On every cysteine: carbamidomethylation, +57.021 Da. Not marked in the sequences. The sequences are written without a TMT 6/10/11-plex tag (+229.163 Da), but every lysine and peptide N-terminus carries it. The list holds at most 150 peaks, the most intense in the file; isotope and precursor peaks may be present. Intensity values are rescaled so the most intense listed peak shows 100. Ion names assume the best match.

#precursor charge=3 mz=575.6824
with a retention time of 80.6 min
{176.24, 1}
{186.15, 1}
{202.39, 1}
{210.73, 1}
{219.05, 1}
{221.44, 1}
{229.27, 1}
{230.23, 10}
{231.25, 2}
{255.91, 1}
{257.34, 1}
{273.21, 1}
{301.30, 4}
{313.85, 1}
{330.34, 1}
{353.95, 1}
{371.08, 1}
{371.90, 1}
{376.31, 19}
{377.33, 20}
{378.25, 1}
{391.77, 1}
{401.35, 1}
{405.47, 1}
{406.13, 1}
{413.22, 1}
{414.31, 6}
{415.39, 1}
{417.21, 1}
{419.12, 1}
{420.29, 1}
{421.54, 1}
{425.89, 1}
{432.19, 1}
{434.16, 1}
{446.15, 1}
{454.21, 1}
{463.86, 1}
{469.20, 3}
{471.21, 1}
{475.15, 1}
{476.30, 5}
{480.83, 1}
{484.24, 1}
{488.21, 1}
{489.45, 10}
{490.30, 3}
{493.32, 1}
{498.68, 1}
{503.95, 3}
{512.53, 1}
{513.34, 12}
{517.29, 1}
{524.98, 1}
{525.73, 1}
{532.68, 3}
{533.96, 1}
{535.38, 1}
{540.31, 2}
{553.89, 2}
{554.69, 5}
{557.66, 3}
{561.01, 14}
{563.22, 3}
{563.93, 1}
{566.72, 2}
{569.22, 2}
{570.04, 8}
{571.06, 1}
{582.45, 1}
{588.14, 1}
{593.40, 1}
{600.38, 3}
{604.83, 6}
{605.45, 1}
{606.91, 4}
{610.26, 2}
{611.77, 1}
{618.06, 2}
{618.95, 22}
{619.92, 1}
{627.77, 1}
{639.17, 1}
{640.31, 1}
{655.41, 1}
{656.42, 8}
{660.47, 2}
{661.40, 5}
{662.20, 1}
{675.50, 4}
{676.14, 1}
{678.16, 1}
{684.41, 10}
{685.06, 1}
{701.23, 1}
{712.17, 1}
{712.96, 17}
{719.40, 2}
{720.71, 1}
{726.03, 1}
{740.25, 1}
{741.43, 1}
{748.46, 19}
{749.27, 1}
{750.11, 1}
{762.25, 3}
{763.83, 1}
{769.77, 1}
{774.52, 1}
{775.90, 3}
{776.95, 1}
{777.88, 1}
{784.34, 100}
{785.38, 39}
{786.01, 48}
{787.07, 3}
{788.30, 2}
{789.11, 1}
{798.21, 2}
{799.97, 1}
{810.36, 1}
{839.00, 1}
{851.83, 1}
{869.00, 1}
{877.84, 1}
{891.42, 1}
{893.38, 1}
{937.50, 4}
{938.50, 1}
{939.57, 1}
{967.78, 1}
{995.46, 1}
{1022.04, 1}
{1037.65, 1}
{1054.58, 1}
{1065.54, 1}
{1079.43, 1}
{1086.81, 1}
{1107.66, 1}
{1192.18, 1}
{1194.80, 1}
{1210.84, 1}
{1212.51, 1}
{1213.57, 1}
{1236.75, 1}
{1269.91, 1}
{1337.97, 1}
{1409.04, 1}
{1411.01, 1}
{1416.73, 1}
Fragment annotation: nothing assigned
Best match: none found
Precursor neutral mass: 1724.025 Da

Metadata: Species listed for the study: Homo sapiens and Mus musculus. The study asks how the CTLH (GID) ubiquitin ligase complex, directed by YPEL5, eliminates RNA-regulatory proteins during late erythropoiesis. These runs are the 12 basic reversed-phase fractions of one TMT-multiplexed proteomics experiment on sorted blood reticulocytes, apparently comparing mice deficient in UBE2H or MAEA (CTLH pathway components) with controls. Sorted reticulocytes lysed in urea, reduced/alkylated, chloroform-methanol precipitated, Trypsin/LysC digested, TMT labeled, pooled, basic pH reversed-phase fractionated (12 fractions), nanoLC on Accucore C18, Orbitrap Lumos/Ascend with FAIMS in SPS-MS3 mode. Experimental condition: material: sorted blood reticulocytes; method: TMT multiplexed, SPS-MS3 with FAIMS; fraction: BPRP fraction 06. Peptides were produced with trypsin as the protease. MS2 fragmentation method: CID. Fragment m/z values are accurate only to about 0.5.